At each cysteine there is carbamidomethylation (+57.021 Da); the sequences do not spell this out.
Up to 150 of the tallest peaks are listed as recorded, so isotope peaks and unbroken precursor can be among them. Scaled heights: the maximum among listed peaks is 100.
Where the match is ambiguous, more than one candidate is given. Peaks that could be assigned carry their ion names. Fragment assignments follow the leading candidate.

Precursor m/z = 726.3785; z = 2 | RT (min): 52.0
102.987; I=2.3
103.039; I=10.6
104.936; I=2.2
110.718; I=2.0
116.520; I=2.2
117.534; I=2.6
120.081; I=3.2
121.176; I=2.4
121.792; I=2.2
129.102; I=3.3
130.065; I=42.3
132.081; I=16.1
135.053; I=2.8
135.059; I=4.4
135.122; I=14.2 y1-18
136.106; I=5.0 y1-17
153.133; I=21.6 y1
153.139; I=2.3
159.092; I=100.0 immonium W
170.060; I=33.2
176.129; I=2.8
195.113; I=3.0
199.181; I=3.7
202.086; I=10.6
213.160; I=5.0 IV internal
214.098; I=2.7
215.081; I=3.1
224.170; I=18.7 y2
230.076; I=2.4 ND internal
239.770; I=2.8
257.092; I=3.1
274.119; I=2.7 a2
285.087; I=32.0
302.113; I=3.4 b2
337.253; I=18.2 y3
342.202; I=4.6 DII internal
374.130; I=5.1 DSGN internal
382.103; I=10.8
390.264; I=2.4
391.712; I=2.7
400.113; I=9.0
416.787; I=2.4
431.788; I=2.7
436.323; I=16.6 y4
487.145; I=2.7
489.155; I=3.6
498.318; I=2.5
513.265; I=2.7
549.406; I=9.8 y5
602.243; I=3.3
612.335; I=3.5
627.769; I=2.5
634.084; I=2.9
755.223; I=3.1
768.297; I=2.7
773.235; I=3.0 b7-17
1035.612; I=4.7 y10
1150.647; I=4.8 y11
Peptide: WDDSGNDIIVLAK(+6.02) (high, 99%)
Precursor mass error: +1.7 ppm; Bond coverage: 7 of 12; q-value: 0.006; Precursor neutral mass: 1450.742 Da

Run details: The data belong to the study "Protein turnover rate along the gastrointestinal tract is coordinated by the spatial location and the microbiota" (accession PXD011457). The sample was taken from Mus musculus. Sample conditions: treatment: germ-free. Digest: trypsin. Which fragmentation method? HCD.